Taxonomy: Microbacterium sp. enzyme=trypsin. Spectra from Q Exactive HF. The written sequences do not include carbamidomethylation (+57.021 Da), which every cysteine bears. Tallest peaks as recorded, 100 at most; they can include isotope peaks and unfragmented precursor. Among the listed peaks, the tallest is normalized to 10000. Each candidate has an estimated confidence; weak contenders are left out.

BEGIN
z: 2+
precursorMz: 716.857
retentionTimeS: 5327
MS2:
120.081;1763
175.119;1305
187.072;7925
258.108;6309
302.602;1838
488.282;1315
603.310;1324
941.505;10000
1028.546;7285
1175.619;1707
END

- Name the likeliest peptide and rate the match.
  DAAFSPLQDAIER, 0.99

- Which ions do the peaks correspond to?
  - 120.08: imm. F
- 175.12: y1
- 187.07: b2
- 258.11: b3
- 488.28: y4
- 603.31: y5
- 941.51: y8
- 1028.55: y9

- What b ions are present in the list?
  b2 and b3.

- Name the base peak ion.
  m/z 941.505 represents y8, namely the last 8 residues (PLQDAIER), charge 1+.

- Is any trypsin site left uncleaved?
  It has none.